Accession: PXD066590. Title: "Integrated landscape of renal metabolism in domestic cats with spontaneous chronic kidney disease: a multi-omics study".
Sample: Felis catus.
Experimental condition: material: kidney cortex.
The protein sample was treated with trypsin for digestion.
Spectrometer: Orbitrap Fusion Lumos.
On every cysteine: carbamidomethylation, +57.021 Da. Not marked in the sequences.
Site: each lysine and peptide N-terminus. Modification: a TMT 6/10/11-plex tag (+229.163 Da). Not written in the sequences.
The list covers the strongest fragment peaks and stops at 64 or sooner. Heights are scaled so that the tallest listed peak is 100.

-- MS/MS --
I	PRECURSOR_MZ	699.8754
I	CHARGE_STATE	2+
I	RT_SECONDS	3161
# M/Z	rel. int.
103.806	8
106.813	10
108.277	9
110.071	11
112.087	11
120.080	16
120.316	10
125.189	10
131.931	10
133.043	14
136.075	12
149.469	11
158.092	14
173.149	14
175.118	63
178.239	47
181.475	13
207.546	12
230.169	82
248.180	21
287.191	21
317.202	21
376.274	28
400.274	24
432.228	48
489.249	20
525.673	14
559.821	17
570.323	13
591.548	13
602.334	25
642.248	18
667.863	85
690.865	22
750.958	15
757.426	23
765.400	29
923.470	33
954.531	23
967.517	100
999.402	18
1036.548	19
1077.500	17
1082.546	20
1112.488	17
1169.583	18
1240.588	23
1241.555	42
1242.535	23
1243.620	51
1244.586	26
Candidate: SDGIYTGLSTR (confidence 0.99)
Intensity explained: 41%; Backbone bonds with an ion: 8 of 10; Taxon: Felis catus; Order taken from the database: T6-G7, S9-T10
Assigned peaks:
y9: 967.517
intact tag: 230.169
y1: 175.118
b2: 432.228
b7: 923.470
b5: 765.400
b4: 602.334
parent-H2O^2: 690.865
b1: 317.202
b3: 489.249
y10: 1082.546
b8: 1036.548
y1-NH3: 158.092
imm Y: 136.075
imm R-NH3: 112.087